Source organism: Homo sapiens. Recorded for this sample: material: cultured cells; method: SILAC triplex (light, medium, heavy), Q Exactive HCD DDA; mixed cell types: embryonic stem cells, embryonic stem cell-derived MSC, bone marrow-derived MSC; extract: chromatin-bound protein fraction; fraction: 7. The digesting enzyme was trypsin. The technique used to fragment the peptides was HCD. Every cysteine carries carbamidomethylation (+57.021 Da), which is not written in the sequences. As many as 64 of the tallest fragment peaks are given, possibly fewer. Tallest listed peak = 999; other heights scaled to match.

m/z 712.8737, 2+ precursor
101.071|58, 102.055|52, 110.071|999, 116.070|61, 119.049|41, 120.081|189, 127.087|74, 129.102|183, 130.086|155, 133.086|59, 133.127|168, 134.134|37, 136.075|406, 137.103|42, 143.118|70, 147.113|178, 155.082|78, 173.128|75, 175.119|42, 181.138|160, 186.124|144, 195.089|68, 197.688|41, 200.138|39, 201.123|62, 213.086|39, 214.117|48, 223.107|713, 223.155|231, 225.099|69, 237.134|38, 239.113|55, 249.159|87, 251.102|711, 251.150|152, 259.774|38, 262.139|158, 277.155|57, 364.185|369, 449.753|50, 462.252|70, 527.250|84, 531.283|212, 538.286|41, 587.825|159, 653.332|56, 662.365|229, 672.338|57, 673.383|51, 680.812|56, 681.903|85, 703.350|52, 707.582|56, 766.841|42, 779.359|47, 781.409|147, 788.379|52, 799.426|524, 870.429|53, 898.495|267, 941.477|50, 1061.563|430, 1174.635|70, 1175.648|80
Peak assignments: 110.071 H immonium | 129.102 y1-H2O | 130.086 y1-NH3 | 136.075 Y immonium | 147.113 y1 | 173.128 int TV-CO | 201.123 int TV | 223.107 a2 | 237.134 int VH | 239.113 int HT | 249.159 int YI-CO | 251.102 b2 | 262.139 y2 | 277.155 int YI | 364.185 b3 | 449.753 y8^2 | 462.252 y4 | 527.250 b4 | 531.283 y9^2 | 587.825 y10^2 | 662.365 y6 | 781.409 y7-H2O | 799.426 y7 | 898.495 y8 | 1061.563 y9 | 1174.635 y10 | 1175.648 y10 M+1
Top hit: SYIYVHTVSLDK
Match confidence: near certain, 99%
Modifications: none | Molecular formula: C66H101N15O20 | Monoisotopic mass: 1423.7347 Da | Mass error: -1.3 ppm | Cleavages seen: 8 of 11 | From protein: Protein SERAC1 (SERAC1, Q96JX3) | Taxon: Homo sapiens | Precursor neutral mass: 1423.733 Da | Residues whose order the peaks leave open: S1-Y2, T7-V8, S9-L10